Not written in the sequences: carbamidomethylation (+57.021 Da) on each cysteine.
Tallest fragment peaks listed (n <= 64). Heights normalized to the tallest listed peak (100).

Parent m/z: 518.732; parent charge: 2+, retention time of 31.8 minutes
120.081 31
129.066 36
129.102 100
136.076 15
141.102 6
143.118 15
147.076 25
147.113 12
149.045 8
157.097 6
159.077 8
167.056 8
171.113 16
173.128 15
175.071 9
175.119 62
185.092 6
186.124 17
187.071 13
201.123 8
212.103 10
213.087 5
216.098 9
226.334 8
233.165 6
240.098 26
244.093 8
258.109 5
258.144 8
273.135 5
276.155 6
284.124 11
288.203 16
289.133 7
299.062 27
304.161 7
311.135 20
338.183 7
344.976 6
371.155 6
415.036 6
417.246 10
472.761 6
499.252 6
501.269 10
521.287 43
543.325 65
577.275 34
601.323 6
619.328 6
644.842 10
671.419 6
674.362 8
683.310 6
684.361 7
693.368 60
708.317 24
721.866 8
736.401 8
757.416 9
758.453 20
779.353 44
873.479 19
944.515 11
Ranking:
#1 EQAMCLER 99%
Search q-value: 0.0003
Protein: Pituitary adenylate cyclase-activating polypeptide type I receptor (Adcyap1r1, P32215)
Position in protein: 29-36
Neutral mass: 1035.449 Da
Order not fixed by the main ion series: E1-Q2
Identified fragments:
175.119: y(1)
240.098: b(2)-H2O
258.109: b(2)
304.161: y(2)
311.135: b(3)-H2O
417.246: y(3)
577.275: y(4)
708.317: y(5)
779.353: y(6)

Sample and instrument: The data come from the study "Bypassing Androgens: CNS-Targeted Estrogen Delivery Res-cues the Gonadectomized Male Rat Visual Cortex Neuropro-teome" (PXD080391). Sample origin: Rattus norvegicus. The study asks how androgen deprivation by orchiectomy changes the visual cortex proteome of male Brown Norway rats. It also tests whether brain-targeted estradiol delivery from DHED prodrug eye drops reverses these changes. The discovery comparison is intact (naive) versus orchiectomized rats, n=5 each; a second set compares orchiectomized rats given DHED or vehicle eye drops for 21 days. Visual cortex homogenized in 8 M urea, reduced, alkylated, trypsin digested, C18 cleanup; nanoLC on PepMap Neo C18 with Orbitrap Exploris 480, positive mode, DDA (90 min gradient) and DIA (60 min, variable 8 m/z windows). Sample details: strain: Brown Norway; material: visual cortex. Proteolysis was carried out with trypsin. The peptides were measured on Orbitrap Exploris 480.